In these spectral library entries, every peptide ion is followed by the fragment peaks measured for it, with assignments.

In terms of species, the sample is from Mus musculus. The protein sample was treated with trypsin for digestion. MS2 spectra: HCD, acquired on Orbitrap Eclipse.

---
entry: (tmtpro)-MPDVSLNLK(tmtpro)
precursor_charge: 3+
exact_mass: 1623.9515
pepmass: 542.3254
ms2:
- [141.102, 2]
- [155.118, 2]
- [169.097, 3]
- [173.128, 13, "internal SL-CO"]
- [181.599, 8]
- [181.606, 5]
- [183.113, 3, "internal SL-H2O"]
- [185.092, 2, "internal PD-CO"]
- [200.139, 10, "internal LN-CO"]
- [201.123, 5, "internal SL"]
- [213.087, 7, "internal PD"]
- [228.134, 9, "internal LN"]
- [230.170, 6]
- [233.180, 2]
- [266.150, 1]
- [296.197, 2]
- [304.230, 2]
- [305.214, 10, "intact tag"]
- [315.166, 3, "internal SLN"]
- [322.700, 3]
- [324.671, 2]
- [348.256, 2]
- [358.161, 2]
- [360.706, 2]
- [374.205, 2]
- [381.176, 6]
- [388.288, 5]
- [408.260, 7, "a_1"]
- [408.716, 10]
- [417.721, 4]
- [418.222, 5]
- [431.273, 2, "y_5-NH3++"]
- [436.255, 77, "b_1"]
- [436.279, 2]
- [450.317, 2]
- [451.259, 2]
- [451.320, 100, "y_1"]
- [451.762, 4]
- [461.304, 3]
- [508.341, 2]
- [564.404, 35, "y_2"]
- [574.388, 5]
- [578.329, 5]
- [588.329, 2]
- [614.382, 2]
- [647.332, 2]
- [648.334, 87, "b_3"]
- [661.420, 26, "y_3-NH3"]
- [678.446, 36, "y_3"]
- [689.415, 5]
- [719.408, 2, "a_4"]
- [746.419, 2]
- [747.403, 22, "b_4"]
- [774.504, 4, "y_4-NH3"]
- [791.531, 2, "y_4"]
- [806.437, 4, "a_5"]
- [816.424, 42, "b_5-H2O"]
- [834.434, 38, "b_5"]
- [861.536, 5, "y_5-NH3"]
- [878.562, 1, "y_5"]
- [879.563, 3]
- [929.504, 2, "b_6-H2O"]
- [947.516, 3, "b_6"]
- [1061.560, 4, "b_7"]
Match confidence: 0.99

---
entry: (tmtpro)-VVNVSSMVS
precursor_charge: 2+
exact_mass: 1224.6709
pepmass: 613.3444
ms2:
- [110.071, 3]
- [120.081, 9]
- [157.061, 3]
- [167.082, 4]
- [169.097, 2]
- [181.599, 4]
- [185.092, 2]
- [203.121, 4]
- [205.118, 5, "y_2"]
- [214.119, 3, "internal VN"]
- [219.080, 2, "internal SM"]
- [230.170, 4]
- [231.114, 3]
- [252.179, 3]
- [283.141, 3]
- [305.215, 8, "intact tag"]
- [309.201, 7]
- [323.225, 2]
- [326.703, 4]
- [358.735, 9]
- [365.182, 2]
- [376.288, 7, "a_1"]
- [384.733, 6]
- [388.288, 4]
- [392.247, 2]
- [393.246, 19]
- [395.725, 4]
- [404.283, 36, "b_1"]
- [418.299, 3]
- [419.243, 3]
- [436.762, 3]
- [451.320, 8]
- [503.352, 24, "b_2"]
- [517.367, 8]
- [523.287, 3]
- [539.315, 14]
- [548.337, 2]
- [548.373, 10]
- [565.363, 5]
- [617.395, 100, "b_3"]
- [619.413, 2]
- [646.410, 11]
- [652.330, 5]
- [652.400, 9]
- [688.469, 5, "a_4"]
- [716.463, 22, "b_4"]
- [721.420, 2]
- [766.373, 11]
- [785.485, 13, "b_5-H2O"]
- [793.479, 3]
- [794.482, 5]
- [803.495, 10, "b_5"]
- [854.506, 9]
- [862.532, 4, "a_6"]
- [872.517, 54, "b_6-H2O"]
- [877.519, 3]
- [880.460, 3]
- [881.454, 6]
- [890.527, 25, "b_6"]
- [899.462, 3]
- [970.498, 4]
- [993.573, 2, "a_7"]
- [1003.557, 5, "b_7-H2O"]
- [1021.567, 3, "b_7"]
Match confidence: 0.99

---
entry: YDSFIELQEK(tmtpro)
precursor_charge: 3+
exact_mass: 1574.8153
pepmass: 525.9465
ms2:
- [110.071, 4]
- [120.081, 15, "imm F"]
- [136.076, 31, "imm Y"]
- [181.599, 4]
- [190.053, 8]
- [197.128, 10]
- [207.113, 12, "internal SF-CO"]
- [213.087, 5]
- [215.139, 8, "internal IE-CO"]
- [225.124, 6, "internal IE-H2O"]
- [226.164, 5, "y_1++"]
- [230.170, 7]
- [233.092, 6]
- [233.165, 5, "internal FI-CO"]
- [235.108, 11, "internal SF"]
- [241.082, 7]
- [242.150, 8, "internal LQ"]
- [243.134, 11, "internal IE"]
- [251.103, 8, "a_2"]
- [258.109, 4, "internal QE"]
- [261.160, 4, "internal FI"]
- [278.183, 3]
- [279.098, 17, "b_2"]
- [281.680, 7, "y_2-H2O++"]
- [305.215, 12, "intact tag"]
- [323.225, 4]
- [332.124, 13, "internal DSF-H2O"]
- [337.196, 4]
- [345.709, 18, "y_3-H2O++"]
- [348.119, 18, "b_3-H2O"]
- [348.192, 7, "internal SFI"]
- [350.135, 9, "internal DSF"]
- [366.130, 16, "b_3"]
- [388.288, 7]
- [390.202, 4, "internal FIE"]
- [450.318, 4]
- [451.320, 100, "y_1"]
- [452.283, 4]
- [459.224, 4]
- [463.219, 7, "internal DSFI"]
- [467.193, 13]
- [477.235, 4, "internal SFIE"]
- [485.203, 8, "a_4"]
- [495.188, 13, "b_4-H2O"]
- [508.342, 7]
- [513.198, 8, "b_4"]
- [550.389, 6]
- [552.278, 4]
- [562.352, 19, "y_2-H2O"]
- [574.251, 3]
- [580.363, 75, "y_2"]
- [581.261, 4]
- [592.262, 7]
- [598.288, 8, "a_5"]
- [624.231, 4]
- [626.283, 6, "b_5"]
- [638.347, 16]
- [673.385, 6]
- [691.395, 34, "y_3-NH3"]
- [708.422, 18, "y_3"]
- [737.314, 4, "b_6-H2O"]
- [748.399, 13]
- [755.325, 7, "b_6"]
- [821.506, 4, "y_4"]
Match confidence: 0.99